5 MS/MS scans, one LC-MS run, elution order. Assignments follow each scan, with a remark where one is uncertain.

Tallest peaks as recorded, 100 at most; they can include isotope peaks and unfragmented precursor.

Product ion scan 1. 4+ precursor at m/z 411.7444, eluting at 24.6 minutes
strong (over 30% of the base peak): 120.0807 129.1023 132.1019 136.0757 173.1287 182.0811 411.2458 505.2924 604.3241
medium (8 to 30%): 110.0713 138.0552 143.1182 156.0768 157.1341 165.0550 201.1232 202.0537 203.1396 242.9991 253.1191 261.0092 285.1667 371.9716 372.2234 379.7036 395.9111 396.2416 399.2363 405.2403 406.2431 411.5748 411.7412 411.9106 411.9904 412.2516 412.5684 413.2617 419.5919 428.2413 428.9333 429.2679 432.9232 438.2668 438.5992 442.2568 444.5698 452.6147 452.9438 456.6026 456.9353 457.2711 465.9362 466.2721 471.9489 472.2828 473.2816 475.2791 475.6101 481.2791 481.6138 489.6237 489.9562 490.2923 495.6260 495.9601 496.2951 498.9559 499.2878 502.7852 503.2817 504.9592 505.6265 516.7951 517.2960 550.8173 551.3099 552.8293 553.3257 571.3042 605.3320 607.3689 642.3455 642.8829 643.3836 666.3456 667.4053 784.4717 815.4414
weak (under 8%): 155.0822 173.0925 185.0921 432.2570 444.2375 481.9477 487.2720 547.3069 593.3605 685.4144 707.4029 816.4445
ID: RAGKSTQSRKLVEAL
Chance of being right: 0.90
Mods: none
Intensity explained: 19%
Observed mass: 1642.948 Da
Order taken from the database: R1-G3, K4-K10
Fragment matches: 132.1019 -> y1, 203.1396 -> y2, 285.1667 -> b3, 405.2403 -> b11+++, 411.7412 -> prec++++, 411.9904 -> prec++++ iso1, 438.2668 -> b12+++, 438.5992 -> b12+++ iso1, 481.2791 -> b13+++, 481.6138 -> b13+++ iso1, 481.9477 -> b13+++ iso2, 504.9592 -> b14+++, 505.2924 -> b14+++ iso1, 505.6265 -> b14+++ iso2, 550.8173 -> b10++

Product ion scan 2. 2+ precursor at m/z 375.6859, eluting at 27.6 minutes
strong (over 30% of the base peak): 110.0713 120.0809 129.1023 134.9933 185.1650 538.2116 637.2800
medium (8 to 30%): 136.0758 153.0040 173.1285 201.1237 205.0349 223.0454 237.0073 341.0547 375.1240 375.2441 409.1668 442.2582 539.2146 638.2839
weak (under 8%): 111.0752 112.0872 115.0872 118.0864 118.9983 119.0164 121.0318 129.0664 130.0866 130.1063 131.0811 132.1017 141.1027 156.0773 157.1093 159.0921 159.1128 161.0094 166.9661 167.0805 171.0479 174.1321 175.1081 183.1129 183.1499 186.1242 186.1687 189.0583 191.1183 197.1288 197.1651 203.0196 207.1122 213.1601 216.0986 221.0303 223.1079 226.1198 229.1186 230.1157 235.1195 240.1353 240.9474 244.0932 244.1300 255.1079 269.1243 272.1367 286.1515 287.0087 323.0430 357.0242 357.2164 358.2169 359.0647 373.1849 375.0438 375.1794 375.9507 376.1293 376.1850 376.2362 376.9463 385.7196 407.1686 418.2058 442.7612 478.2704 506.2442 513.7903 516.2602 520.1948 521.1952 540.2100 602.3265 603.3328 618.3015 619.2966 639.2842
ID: not identified
Observed mass: 749.357 Da

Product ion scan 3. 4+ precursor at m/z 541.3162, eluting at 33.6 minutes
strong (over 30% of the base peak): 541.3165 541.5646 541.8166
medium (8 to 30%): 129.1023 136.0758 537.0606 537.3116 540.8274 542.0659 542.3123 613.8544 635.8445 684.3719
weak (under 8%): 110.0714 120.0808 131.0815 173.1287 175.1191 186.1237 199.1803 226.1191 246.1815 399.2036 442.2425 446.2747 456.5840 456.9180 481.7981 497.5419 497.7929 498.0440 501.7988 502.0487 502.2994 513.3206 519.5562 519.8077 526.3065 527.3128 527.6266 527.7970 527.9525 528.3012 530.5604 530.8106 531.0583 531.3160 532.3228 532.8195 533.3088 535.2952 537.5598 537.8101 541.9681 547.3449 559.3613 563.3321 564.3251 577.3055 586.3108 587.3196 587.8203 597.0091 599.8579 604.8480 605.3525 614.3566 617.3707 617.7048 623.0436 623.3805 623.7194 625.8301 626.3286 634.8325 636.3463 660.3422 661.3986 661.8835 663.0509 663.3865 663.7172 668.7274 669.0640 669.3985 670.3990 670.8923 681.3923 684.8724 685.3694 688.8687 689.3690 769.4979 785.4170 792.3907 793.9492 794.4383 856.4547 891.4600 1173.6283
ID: SAHQVARYRPRAPIIAVTR
Chance of being right: 0.90
Mods: none
Intensity explained: 60%
Observed mass: 2161.236 Da
Order taken from the database: Q4-R9, P10-A12, P13-I14, A16-T18
Fragment matches: 110.0714 -> H immonium, 131.0815 -> a2, 136.0758 -> Y immonium, 175.1191 -> y1, 446.2747 -> y4, 501.7988 -> y17++++, 502.0487 -> y17++++ iso1, 502.2994 -> y17++++ iso2, 519.5562 -> y18++++, 519.8077 -> y18++++ iso1, 535.2952 -> b9++, 537.0606 -> prec-NH3++++, 537.3116 -> prec-NH3++++ iso1, 537.5598 -> prec-NH3++++ iso2, 537.8101 -> prec-NH3++++ iso3, 541.3165 -> prec++++, 541.5646 -> prec++++ iso1, 541.8166 -> prec++++ iso2, 542.0659 -> prec++++ iso3, 547.3449 -> y10++, 559.3613 -> y5, 623.0436 -> y16+++, 623.3805 -> y16+++ iso1, 623.7194 -> y16+++ iso2, 663.3865 -> b18+++, 663.7172 -> b18+++ iso1, 668.7274 -> y17+++, 669.0640 -> y17+++ iso1, 669.3985 -> y17+++ iso2, 688.8687 -> b12-NH3++, 689.3690 -> b12-NH3++ iso1, 769.4979 -> y7, 793.9492 -> b14-NH3++

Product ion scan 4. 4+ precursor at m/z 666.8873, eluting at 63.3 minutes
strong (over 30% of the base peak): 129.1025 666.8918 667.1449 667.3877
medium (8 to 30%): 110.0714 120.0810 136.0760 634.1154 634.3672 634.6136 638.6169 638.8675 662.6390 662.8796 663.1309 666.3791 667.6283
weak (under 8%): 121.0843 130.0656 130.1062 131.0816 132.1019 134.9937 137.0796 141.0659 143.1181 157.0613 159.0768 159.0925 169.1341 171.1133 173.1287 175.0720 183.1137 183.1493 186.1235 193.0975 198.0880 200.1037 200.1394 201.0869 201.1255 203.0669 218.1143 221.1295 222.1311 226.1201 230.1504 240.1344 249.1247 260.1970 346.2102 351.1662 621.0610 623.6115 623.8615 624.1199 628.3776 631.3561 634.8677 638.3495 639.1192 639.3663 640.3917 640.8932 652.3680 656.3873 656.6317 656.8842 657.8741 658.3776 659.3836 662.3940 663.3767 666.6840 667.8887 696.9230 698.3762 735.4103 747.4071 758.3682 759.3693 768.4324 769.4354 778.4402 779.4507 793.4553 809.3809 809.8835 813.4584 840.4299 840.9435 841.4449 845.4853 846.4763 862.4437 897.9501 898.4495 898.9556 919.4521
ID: no confident match
Observed mass: 2663.520 Da

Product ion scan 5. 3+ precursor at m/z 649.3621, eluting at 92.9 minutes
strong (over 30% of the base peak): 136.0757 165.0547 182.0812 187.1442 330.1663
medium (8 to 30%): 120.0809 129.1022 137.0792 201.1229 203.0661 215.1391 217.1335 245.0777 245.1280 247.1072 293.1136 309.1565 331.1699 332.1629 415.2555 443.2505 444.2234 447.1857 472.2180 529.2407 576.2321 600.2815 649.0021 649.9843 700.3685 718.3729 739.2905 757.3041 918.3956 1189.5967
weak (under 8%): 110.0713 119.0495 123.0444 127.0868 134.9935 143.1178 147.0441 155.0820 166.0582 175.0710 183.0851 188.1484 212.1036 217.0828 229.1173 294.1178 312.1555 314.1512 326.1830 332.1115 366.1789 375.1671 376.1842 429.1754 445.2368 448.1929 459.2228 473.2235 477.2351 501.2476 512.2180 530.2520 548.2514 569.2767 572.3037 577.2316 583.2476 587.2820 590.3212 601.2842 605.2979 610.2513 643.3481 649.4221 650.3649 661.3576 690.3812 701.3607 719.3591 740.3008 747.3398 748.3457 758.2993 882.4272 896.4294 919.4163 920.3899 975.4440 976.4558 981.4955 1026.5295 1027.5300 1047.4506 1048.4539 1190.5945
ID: no reliable match
Observed mass: 1945.064 Da

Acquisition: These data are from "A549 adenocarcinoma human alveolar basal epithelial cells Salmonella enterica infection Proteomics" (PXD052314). The study covers Escherichia coli and Homo sapiens. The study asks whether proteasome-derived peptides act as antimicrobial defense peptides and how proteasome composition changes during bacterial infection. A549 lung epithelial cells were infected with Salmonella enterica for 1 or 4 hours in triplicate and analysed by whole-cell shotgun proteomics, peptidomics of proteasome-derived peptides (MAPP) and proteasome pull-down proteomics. Recorded for this sample: strain: A549; material: cells. Sample preparation did not include digestion with a protease. Mass spectrometer: Orbitrap Exploris 480. Fragmentation method: HCD.